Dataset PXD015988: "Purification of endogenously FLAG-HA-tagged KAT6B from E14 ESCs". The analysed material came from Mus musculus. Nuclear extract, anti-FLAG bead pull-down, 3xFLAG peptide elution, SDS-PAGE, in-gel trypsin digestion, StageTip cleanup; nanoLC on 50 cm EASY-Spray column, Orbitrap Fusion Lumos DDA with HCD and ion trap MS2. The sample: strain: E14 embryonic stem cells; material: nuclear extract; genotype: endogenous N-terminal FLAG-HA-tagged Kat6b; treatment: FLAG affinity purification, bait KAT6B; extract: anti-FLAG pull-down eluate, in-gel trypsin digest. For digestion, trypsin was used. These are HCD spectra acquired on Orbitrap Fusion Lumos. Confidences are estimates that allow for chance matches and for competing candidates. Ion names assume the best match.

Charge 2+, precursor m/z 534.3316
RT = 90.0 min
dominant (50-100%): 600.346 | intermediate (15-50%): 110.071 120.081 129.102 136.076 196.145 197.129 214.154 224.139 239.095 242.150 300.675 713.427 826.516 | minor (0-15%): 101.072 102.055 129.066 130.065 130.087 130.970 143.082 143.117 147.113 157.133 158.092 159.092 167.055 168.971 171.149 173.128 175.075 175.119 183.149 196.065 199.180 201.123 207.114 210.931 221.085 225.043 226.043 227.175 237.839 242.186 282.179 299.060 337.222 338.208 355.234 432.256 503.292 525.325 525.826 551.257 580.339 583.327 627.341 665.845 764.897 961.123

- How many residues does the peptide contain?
  The peptide has 10 residues.

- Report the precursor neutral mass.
  Using (m/z − 1.00728) × 2, the mass is 1066.649 Da.

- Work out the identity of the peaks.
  [(101.072, "a1+"), (158.092, "y1-NH3+"), (175.119, "y1+"), (199.180, "int(LI-CO)"), (214.154, "a2+"), (224.139, "b2-H2O+"), (227.175, "int(LI)"), (242.150, "b2+"), (282.179, "int(LPA)"), (300.675, "y6++"), (337.222, "b3-H2O+"), (338.208, "b3-NH3+"), (355.234, "b3+"), (432.256, "y4+"), (503.292, "y5+"), (525.325, "parent-H2O++"), (525.826, "parent-NH3++"), (583.327, "y6-NH3+"), (600.346, "y6+"), (713.427, "y7+"), (826.516, "y8+")]

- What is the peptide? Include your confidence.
  QLILPALGSR 99%